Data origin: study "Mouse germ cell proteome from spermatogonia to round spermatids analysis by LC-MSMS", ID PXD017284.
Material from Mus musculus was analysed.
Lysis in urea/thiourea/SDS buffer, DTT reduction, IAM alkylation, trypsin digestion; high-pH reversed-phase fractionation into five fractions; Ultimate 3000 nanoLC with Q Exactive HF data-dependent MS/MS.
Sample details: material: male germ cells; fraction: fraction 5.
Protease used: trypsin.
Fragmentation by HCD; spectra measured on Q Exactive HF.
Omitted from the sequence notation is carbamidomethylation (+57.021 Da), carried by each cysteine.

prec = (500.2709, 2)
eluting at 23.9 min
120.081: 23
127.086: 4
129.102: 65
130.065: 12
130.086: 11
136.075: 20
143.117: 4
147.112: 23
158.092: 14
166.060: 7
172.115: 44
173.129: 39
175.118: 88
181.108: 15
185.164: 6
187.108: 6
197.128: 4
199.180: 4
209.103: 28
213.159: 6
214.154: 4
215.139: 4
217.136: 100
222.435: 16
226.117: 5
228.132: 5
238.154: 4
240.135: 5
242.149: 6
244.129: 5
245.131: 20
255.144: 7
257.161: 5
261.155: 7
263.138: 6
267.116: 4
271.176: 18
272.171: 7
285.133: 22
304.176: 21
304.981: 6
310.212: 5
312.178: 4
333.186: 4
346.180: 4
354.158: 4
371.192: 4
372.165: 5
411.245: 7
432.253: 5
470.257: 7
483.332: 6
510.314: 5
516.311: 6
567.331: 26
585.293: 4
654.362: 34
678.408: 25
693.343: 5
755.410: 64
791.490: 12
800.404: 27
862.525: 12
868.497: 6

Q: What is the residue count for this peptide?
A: The peptide is 9 residues long.

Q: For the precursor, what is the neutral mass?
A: 998.527 Da, from (m/z − 1.00728) × 2.

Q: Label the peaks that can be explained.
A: 175.118 = y1 +R; 312.178 = y2 +H; 411.245 = y3 +V; 510.314 = y4 +V; 567.331 = y5 +G; 654.362 = y6 +S; 755.410 = y7 +T; 868.497 = y8 +L; 245.131 = b2 +ML; 346.180 = b3 +T; 158.092 = y1-NH3; 217.136 = a2; 226.117 = internal-SGV-H2O; 244.129 = internal-SGV

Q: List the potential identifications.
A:
- MLTSGVVHR | 99%

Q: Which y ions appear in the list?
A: y1, y2, y3, y4, y5, y6, y7 and y8.

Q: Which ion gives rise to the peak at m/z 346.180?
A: m/z 346.180 is labelled b3, which refers to the first 3 residues (MLT), charge 1+.

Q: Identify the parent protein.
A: Pre-mRNA-splicing factor ATP-dependent RNA helicase PRP16 (Dhx38, Q80X98), residues 383 to 391; it is shared, with other genes numbering 1.

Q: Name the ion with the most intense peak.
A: The ion a2 gives the peak at m/z 217.136; it corresponds to the first 2 residues (ML), charge 1+, minus CO.